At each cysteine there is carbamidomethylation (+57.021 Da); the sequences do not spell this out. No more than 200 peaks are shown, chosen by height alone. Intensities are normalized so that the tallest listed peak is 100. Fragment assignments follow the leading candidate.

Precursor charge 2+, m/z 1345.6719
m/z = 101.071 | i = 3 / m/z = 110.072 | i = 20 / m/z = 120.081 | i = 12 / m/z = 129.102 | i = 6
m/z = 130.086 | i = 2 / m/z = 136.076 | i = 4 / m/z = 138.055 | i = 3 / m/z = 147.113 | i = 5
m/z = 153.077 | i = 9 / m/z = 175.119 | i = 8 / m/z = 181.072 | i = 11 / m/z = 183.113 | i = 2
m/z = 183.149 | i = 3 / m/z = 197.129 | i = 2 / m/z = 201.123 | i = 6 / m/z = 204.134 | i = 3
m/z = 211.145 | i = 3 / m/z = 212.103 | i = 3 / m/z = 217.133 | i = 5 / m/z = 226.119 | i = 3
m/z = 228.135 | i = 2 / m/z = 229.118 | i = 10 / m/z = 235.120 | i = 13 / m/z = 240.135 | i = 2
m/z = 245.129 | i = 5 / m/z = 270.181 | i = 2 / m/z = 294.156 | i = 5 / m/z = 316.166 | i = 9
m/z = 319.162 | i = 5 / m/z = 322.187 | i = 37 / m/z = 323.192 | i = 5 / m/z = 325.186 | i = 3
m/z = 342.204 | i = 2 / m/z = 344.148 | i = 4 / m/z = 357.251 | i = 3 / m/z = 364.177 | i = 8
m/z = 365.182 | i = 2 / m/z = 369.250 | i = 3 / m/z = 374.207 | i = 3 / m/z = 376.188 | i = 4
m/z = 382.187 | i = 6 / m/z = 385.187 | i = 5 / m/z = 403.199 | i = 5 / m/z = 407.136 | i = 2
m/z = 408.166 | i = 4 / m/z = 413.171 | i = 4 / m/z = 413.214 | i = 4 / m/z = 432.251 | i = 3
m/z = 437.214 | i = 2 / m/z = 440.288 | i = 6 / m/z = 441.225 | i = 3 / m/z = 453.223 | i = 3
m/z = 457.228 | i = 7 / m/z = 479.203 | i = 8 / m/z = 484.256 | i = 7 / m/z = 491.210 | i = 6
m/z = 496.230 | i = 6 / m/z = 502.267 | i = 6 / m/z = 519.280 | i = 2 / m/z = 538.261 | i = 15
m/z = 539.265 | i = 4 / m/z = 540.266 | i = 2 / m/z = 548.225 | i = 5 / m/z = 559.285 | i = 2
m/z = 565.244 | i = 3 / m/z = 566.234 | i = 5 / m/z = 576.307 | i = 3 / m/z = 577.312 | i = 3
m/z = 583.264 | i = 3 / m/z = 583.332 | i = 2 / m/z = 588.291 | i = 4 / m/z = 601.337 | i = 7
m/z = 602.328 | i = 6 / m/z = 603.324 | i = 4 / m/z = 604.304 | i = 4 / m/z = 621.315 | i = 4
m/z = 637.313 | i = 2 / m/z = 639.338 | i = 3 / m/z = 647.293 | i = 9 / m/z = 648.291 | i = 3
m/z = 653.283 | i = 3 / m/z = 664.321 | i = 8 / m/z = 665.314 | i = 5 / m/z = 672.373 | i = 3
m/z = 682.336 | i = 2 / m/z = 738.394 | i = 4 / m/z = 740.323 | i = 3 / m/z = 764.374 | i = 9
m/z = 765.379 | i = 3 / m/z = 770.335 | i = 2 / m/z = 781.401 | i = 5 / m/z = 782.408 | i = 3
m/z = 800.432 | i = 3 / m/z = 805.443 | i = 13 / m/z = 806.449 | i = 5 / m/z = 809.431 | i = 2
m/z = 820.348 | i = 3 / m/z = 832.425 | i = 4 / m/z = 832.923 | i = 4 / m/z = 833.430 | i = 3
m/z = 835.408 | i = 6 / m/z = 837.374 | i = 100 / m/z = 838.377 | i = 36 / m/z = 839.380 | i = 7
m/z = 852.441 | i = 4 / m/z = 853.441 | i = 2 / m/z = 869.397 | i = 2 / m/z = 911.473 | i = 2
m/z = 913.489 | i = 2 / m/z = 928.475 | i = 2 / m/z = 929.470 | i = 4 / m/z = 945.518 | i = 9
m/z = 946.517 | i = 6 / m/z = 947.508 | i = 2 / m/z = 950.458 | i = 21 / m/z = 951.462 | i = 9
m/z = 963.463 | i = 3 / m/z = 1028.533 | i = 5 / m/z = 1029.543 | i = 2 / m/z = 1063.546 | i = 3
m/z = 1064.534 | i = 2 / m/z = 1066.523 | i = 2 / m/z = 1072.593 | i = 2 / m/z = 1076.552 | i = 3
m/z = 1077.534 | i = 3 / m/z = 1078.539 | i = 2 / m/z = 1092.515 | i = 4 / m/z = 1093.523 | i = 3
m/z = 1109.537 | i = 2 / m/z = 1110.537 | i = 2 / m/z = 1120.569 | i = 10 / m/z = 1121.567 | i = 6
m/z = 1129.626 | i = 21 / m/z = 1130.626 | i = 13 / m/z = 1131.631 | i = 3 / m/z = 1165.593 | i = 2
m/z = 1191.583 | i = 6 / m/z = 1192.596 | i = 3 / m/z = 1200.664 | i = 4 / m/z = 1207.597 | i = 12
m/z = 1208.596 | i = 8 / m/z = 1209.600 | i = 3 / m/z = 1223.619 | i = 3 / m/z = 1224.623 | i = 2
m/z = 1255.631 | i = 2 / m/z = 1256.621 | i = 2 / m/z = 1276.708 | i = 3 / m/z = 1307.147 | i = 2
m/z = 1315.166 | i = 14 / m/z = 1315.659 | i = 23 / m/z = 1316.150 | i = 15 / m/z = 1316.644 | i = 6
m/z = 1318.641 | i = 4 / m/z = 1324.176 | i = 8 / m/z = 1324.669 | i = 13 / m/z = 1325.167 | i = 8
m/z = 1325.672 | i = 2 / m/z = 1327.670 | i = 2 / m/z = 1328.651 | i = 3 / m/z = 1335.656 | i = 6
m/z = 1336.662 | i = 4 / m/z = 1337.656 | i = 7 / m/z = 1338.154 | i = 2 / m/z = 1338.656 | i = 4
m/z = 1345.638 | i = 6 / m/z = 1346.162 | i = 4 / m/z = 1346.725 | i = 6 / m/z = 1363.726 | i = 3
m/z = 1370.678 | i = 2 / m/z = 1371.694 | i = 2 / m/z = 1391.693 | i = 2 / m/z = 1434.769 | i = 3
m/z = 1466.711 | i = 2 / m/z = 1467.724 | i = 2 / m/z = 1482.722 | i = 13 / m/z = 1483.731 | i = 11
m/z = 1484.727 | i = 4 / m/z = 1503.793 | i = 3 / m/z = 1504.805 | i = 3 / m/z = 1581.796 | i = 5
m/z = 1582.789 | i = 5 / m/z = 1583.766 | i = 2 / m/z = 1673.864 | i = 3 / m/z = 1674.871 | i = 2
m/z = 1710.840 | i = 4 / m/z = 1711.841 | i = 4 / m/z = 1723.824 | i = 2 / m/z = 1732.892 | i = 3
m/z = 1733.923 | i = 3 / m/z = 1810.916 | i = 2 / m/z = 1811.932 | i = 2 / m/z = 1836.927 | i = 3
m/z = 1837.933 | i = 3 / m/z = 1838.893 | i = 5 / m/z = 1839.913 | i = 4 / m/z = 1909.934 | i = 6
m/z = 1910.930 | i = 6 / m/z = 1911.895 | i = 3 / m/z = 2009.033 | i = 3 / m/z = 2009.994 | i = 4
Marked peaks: 101.071 Q immonium | 110.072 H immonium | 120.081 F immonium | 153.077 a1 | 175.119 y1 | 181.072 b1 | 183.149 internal IP-CO | 201.123 internal EV-CO | 211.145 internal IP | 217.133 internal PF-CO | 229.118 internal EV | 245.129 internal PF | 270.181 internal VVA | 316.166 internal PFA | 322.187 y2 | 323.192 y2 iso1 | 376.188 internal EVF | 403.199 internal PFAS | 437.214 y3 | 496.230 b4 | 502.267 internal PFASV | 538.261 y4 | 539.265 y4 iso1 | 540.266 y4 iso2 | 583.264 b5 | 601.337 internal PFASVV | 653.283 y5 | 664.321 b6-H2O | 682.336 b6 | 740.323 y6 | 781.401 b7 | 782.408 b7 iso1 | 820.348 y7-NH3 | 837.374 y7 | 838.377 y7 iso1 | 839.380 y7 iso2 | 852.441 b8 | 853.441 b8 iso1 | 950.458 y8 | 951.462 y8 iso1 | 963.463 b9-NH3 | 1063.546 y9 | 1092.515 b10-NH3 | 1093.523 b10-NH3 iso1 | 1109.537 b10 | 1110.537 b10 iso1 | 1120.569 y10 | 1121.567 y10 iso1 | 1191.583 b11-NH3 | 1192.596 b11-NH3 iso1 | 1207.597 y11 | 1208.596 y11 iso1 | 1209.600 y11 iso2 | 1255.631 y23²⁺ | 1318.641 y12-NH3 | 1335.656 y12 | 1336.662 y12 iso1 | 1337.656 b12-H2O | 1338.656 b12-H2O iso1 | 1466.711 b13-NH3 | 1467.724 b13-NH3 iso1 | 1482.722 y13 | 1483.731 y13 iso1 | 1484.727 y13 iso2 | 1581.796 y14 | 1582.789 y14 iso1 | 1710.840 y15 | 1711.841 y15 iso1 | 1836.927 b17-NH3 | 1837.933 b17-NH3 iso1 | 1838.893 y16 | 1909.934 y17 | 1910.930 y17 iso1
Sequences that fit:
#1 [+43.0058]-HPFASVVAQEVFQSGIIPSDTDFR (confidence 0.99)
Formula: C121H180N32O38
Intensity explained: 51%

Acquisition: The specimen is from Homo sapiens. Recorded for this sample: material: cell line; strain: SNU119. Protein cleavage by trypsin. Fragmentation method: HCD.